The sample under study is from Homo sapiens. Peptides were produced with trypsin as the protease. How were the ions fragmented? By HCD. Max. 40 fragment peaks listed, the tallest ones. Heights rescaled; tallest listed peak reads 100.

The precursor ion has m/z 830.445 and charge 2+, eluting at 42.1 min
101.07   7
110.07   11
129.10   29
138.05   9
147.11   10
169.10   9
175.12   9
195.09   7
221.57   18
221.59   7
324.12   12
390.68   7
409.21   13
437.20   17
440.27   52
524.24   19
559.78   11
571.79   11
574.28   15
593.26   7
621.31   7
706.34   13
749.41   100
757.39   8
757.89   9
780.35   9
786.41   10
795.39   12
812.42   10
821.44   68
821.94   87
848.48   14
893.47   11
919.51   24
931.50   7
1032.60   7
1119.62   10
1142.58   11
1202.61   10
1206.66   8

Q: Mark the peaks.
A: {"y1": 147.11, "y3": 440.27, "y6": 749.41, "y7": 848.48, "y8": 919.51, "y9": 1032.60, "y10": 1119.62, "y11": 1206.66, "b8": 812.42, "b14²⁺": 757.39, "y1-H2O": 129.10, "b3-NH3": 324.12, "b4-NH3": 437.20, "b5-NH3": 524.24, "b8-NH3": 795.39, "b9-H2O": 893.47, "b12-H2O": 1202.61, "a1": 101.07, "prec-H2O²⁺": 821.44, "prec-NH3²⁺": 821.94, "int VPPD": 409.21, "imm(H)": 110.07, "b14²⁺ M+1": 757.89}

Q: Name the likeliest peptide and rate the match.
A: QPDLSSIAVPPDHRK
Reliability: confident, 99%